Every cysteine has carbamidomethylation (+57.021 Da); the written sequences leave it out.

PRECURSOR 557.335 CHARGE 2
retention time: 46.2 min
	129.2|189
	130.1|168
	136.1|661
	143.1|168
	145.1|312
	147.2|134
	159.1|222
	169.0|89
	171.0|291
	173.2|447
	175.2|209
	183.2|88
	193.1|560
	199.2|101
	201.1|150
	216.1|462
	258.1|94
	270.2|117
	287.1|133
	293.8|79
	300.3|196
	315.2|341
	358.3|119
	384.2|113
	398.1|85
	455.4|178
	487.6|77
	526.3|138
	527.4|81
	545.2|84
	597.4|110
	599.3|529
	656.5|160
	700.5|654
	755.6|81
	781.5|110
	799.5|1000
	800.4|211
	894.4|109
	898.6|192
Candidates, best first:
1) SGAVVTPTIIR	99%
PTMs: none; Molecular formula: C49H88N14O15; Monoisotopic mass: 1112.6554 Da; Intensity explained: 50%; Bond coverage: 6 of 10; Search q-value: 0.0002; Source protein: Aldehyde Dehydrogenase (MSMEI_2110, I7FAK0); Position in protein: 362-372; Organism: Mycolicibacterium smegmatis; Order not fixed by the main ion series: S1-G2, P7-I10
Annotated peaks: 145.1 is b2 | 175.2 is y1 | 216.1 is b3 | 270.2 is y2-H2O | 287.1 is a4 | 300.3 is y5²⁺ | 315.2 is b4 | 384.2 is y3-NH3 | 599.3 is y5 | 700.5 is y6 | 781.5 is y7-H2O | 799.5 is y7 | 800.4 is y7+i | 898.6 is y8

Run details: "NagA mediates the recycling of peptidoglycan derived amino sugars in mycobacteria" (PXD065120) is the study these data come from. The specimen is from Mycolicibacterium smegmatis. Sample conditions: material: whole cells; medium: Middlebrook 7H9; time: mid-exponential phase (OD600 0.8); genotype: nagA deletion mutant. Digestion of the proteins employed trypsin. Acquisition instrument: Orbitrap Fusion. Fragment tolerance: 0.5 m/z.